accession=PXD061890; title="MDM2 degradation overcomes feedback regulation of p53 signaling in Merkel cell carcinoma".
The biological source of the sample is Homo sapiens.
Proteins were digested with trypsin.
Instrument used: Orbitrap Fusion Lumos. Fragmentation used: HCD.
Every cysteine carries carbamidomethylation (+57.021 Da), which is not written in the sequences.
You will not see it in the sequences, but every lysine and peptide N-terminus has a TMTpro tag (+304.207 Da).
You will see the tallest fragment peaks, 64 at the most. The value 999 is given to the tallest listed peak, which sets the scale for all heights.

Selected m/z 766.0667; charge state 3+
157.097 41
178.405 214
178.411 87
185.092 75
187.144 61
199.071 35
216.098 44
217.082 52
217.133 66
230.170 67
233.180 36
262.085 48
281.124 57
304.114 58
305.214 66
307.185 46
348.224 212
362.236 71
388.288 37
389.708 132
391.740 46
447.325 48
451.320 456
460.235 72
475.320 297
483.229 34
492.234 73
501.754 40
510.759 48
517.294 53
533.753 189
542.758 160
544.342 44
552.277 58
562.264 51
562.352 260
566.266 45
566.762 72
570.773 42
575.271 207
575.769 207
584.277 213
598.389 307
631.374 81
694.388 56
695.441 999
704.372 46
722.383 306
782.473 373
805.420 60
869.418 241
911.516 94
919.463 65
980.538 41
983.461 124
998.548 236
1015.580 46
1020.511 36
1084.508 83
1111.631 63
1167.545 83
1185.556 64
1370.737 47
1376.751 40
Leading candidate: GISCM[Oxidation]NTTLSESPFK
P(correct): 99%
Formula: C86[13C]14H164N20[15N]4O32S2; Theoretical neutral mass: 2295.1736 Da; From protein: Inorganic pyrophosphatase (PPA1, Q15181); Protein's organism: Homo sapiens; Stretches of unproven order: none
Peak labels: int(SP-CO) 157.097; int(SP) 185.092; int(SE-H2O) 199.071; int(NT) 216.098; int(SE) 217.082; int(M[Oxidation]N) 262.085; int(SES) 304.114; intact tag 305.214; y3²⁺ 348.224; b1 362.236; y4²⁺ 391.740; a2 447.325; y1 451.320; b2 475.320; b3-H2O 544.342; b3 562.352; y2 598.389; a4 694.388; y3 695.441; b4-H2O 704.372; b4 722.383; y4 782.473; b5-CH4SO 805.420; b5 869.418; y5 911.516; b6-CH4SO 919.463; y6-H2O 980.538; b6 983.461; y6 998.548; b7-CH4SO 1020.511; b7 1084.508; y7 1111.631; b8-H2O 1167.545; b8 1185.556